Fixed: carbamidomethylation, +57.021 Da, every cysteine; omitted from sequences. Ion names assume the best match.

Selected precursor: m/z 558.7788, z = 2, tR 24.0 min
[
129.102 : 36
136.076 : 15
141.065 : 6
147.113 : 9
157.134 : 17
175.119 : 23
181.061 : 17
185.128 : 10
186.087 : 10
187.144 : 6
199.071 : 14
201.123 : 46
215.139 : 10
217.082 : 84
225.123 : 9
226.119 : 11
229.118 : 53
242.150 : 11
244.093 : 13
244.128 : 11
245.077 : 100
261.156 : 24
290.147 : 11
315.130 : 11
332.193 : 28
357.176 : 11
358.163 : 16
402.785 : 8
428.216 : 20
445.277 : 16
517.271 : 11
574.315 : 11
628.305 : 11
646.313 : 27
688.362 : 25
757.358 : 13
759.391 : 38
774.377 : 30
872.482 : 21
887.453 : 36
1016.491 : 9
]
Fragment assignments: y1 +K at 147.113, y2 +N at 261.156, y3 +A at 332.193, y4 +L at 445.277, y5 +E at 574.315, y6 +N at 688.362, y8 +LA at 872.482, b2 +DE at 245.077, b3 +L at 358.163, y1-H2O at 129.102, y2-NH3 at 244.128, a2 at 217.082, internal LA-CO at 157.134, internal LA at 185.128, internal AN at 186.087, internal NE at 244.093, internal ANE at 315.130, internal NEL at 357.176, internal ELAN at 428.216
Proposed sequence: DELANELANK (confidence 99%)
PTMs: none; Molecular formula: C46H77N13O19; Bonds covered: 8 of 9; Stretches of unproven order: D1-E2

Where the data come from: Experimental condition: organism: Plasmodium falciparum. Peptides were generated by digestion with trypsin. Tandem mass spectra were obtained by HCD.